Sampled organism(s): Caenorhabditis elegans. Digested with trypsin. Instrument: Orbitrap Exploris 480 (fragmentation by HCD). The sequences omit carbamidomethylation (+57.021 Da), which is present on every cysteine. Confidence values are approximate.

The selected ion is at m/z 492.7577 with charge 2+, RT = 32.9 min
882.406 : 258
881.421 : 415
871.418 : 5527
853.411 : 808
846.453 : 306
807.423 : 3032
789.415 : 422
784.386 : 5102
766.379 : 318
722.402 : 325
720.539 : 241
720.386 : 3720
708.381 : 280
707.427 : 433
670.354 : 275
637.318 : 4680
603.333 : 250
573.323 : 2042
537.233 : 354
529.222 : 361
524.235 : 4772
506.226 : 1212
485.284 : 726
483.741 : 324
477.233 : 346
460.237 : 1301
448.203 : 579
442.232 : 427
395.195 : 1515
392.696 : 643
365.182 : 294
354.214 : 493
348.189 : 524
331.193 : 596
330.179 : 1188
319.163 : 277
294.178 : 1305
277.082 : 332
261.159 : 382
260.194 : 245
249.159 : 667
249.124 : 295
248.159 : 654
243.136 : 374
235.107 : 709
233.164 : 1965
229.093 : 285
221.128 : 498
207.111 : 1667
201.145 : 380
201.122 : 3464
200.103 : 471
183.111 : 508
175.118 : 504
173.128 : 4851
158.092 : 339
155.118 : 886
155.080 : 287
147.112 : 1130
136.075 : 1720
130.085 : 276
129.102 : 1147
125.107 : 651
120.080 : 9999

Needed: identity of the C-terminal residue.
It is lysine (K).

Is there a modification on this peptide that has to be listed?
Yes, this peptide has oxidation on M6.

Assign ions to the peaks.
147.112 -> y1 +K; 248.159 -> y2 +T; 395.195 -> y3 +M[Oxidation]; 524.235 -> y4 +E; 637.318 -> y5 +I; 319.163 -> y5++; 784.386 -> y6 +F; 392.696 -> y6++; 871.418 -> y7 +S; 201.122 -> b2 +LS; 348.189 -> b3 +F; 129.102 -> y1-H2O; 130.085 -> y1-NH3; 331.193 -> y3-CH4SO; 460.237 -> y4-CH4SO; 506.226 -> y4-H2O; 573.323 -> y5-CH4SO; 720.386 -> y6-CH4SO; 766.379 -> y6-H2O; 807.423 -> y7-CH4SO; 853.411 -> y7-H2O; 183.111 -> b2-H2O; 330.179 -> b3-H2O; 173.128 -> a2; 207.111 -> int. SF-CO; 233.164 -> int. FI-CO; 235.107 -> int. SF; 261.159 -> int. FI; 277.082 -> int. EM[Oxidation]; 477.233 -> int. SFIE; 537.233 -> int. FIEM[Oxidation]; 120.080 -> imm. F

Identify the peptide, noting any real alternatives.
1) LSFIEM[Oxidation]TK, 99%